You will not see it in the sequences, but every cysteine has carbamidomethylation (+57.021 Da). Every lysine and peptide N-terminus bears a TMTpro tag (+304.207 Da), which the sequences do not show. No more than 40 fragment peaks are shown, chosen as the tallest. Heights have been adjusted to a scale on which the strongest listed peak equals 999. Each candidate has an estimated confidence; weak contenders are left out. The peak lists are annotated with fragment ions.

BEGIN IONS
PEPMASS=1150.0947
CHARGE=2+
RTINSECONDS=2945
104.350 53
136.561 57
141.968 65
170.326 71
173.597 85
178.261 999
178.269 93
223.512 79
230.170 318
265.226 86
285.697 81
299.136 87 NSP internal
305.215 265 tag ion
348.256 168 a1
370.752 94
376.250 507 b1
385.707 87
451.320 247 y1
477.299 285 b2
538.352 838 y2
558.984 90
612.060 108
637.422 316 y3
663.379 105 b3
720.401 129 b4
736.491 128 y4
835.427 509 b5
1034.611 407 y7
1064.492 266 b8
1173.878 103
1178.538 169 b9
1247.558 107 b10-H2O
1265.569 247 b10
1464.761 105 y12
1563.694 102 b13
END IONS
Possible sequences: {"ATWGDGGDNSPSNVVSK": "99%"}
Source protein: Synaptosomal-associated protein 23 (Snap23, O09044)
Taxon: Mus musculus
Measured neutral mass: 2298.175 Da

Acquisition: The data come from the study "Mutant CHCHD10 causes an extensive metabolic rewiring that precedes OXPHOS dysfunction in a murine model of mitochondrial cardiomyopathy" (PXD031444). The sample originates from Mus musculus. Sample details: material: heart. Digestion protease: trypsin. The fragmentation method was HCD, and the measurements were made on Orbitrap Fusion Lumos.